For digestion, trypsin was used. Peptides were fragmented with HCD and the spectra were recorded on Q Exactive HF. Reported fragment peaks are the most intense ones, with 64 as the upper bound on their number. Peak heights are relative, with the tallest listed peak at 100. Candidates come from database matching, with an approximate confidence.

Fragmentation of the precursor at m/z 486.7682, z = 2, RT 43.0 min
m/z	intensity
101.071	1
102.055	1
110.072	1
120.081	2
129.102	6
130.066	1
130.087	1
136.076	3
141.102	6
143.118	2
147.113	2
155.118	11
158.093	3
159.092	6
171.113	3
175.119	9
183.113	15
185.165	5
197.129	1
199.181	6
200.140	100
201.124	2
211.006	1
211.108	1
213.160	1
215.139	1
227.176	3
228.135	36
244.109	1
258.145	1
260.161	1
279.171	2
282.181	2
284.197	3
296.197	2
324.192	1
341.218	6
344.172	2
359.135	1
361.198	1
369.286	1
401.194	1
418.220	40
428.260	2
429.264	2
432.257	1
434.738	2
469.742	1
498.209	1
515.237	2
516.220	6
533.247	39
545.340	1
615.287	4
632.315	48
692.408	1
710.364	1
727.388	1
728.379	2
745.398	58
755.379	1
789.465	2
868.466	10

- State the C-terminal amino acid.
  Arginine, i.e. R.

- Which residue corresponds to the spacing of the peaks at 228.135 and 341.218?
  The difference is 113.083, which corresponds to leucine or isoleucine (L/I), residue mass 113.084.

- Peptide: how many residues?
  Residues: 8.

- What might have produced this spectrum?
  NIIVN[+0.9840]GWR (prob. 99%)

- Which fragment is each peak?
  y1 (175.119) | y2 (361.198) | y3 (418.220) | y4 (533.247) | y5 (632.315) | y6 (745.398) | b2 (228.135) | b3 (341.218) | y1-17 (158.093) | y2-17 (344.172) | y3-17 (401.194) | y4-18 (515.237) | y4-17 (516.220) | y5-17 (615.287) | y6-17 (728.379) | b2-17 (211.108) | b3-17 (324.192) | a2 (200.140) | internal IV-28 (185.165) | internal II-28 (199.181) | internal IV (213.160) | internal II (227.176) | internal GW (244.109) | internal N[+0.9840]GW (359.135) | immonium W (159.092)

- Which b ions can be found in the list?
  b2 and b3.